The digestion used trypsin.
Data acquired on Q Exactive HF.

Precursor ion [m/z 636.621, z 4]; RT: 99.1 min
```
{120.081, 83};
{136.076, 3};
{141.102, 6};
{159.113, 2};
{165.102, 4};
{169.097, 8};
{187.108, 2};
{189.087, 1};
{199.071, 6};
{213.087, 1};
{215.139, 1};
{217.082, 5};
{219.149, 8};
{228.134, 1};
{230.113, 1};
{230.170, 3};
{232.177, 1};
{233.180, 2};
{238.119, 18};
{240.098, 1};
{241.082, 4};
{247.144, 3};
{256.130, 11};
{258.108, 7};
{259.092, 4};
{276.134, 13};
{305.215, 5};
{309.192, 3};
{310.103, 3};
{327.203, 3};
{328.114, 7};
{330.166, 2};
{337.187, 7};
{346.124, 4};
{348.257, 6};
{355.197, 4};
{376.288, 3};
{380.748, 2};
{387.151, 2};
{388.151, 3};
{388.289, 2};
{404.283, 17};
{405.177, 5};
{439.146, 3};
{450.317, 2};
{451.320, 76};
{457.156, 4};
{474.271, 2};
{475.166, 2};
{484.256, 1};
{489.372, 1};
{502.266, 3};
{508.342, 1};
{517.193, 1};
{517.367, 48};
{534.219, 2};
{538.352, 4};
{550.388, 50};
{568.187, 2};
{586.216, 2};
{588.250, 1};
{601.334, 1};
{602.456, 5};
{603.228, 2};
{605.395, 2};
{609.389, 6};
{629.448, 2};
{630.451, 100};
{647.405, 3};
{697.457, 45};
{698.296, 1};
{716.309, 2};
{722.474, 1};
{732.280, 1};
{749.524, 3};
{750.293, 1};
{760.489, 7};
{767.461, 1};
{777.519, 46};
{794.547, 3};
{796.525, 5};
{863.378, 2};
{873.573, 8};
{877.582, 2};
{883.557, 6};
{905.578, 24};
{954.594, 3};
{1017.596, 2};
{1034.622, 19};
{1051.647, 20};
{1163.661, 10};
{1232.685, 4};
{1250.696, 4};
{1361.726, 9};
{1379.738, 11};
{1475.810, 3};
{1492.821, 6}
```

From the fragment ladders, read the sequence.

A precursor at m/z 636.621 with charge 4+ means a neutral mass of 2542.455 Da.

y ions, from the C-terminus, starting at water plus a proton (19.018):
y1 451.320: +432.302 = K(+304.21)
y2 550.388: +99.068 = V
y3 697.457: +147.069 = F
y4 796.525: +99.068 = V
y5 883.557: +87.032 = S
y6 954.594: +71.037 = A
y7 1051.647: +97.053 = P
Intact peptide (MH+) less the final y ion: 1491.82 = residues not identified by this step

b ions, from the N-terminus, starting at a proton (1.007):
b1 404.283: +403.276 = V with the terminal +304.21
b2 517.367: +113.084 = L/I
b3 630.451: +113.084 = L/I
b4 777.519: +147.068 = F
b5 905.578: +128.059 = Q
b6 1034.622: +129.044 = E
b7 1163.661: +129.039 = E
b8 1250.696: +87.035 = S
b9 1379.738: +129.042 = E
b10 1492.821: +113.083 = L/I

Matched peptide: [+304.2071]-VLIFQEESEIPASVFVK[+304.2071]. Calculated mass: 2542.454 Da. The steps do not tell L from I, so the letters chosen there are not shown by the ladders.

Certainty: 0.99
Fragment annotation: 120.081 = Imm-F, 141.102 = int PA-28, 159.113 = int SV-28, 169.097 = int PA, 187.108 = int SV, 189.087 = int ES-28, 199.071 = int ES-18, 217.082 = int ES, 219.149 = int VF-28, 230.113 = int QE-28, 238.119 = int PAS-18, 240.098 = int QE-18, 241.082 = int EE-18, 247.144 = int VF, 256.130 = int PAS, 258.108 = int QE, 259.092 = int EE, 276.134 = int FQ, 305.215 = intact tag, 328.114 = int EES-18, 330.166 = int SEI, 346.124 = int EES, 355.197 = int PASV, 376.288 = a1, 387.151 = int QEE, 404.283 = b1, 405.177 = int FQE, 451.320 = y1, 475.166 = int EESE, 489.372 = a2, 502.266 = int PASVF, 517.367 = b2, 534.219 = int FQEE, 550.388 = y2, 601.334 = int PASVFV, 602.456 = a3, 630.451 = b3, 697.457 = y3, 749.524 = a4, 777.519 = b4, 796.525 = y4, 877.582 = a5, 883.557 = y5, 905.578 = b5, 954.594 = y6, 1017.596 = b6-17, 1034.622 = b6, 1051.647 = y7, 1163.661 = b7, 1232.685 = b8-18, 1250.696 = b8, 1361.726 = b9-18, 1379.738 = b9, 1492.821 = b10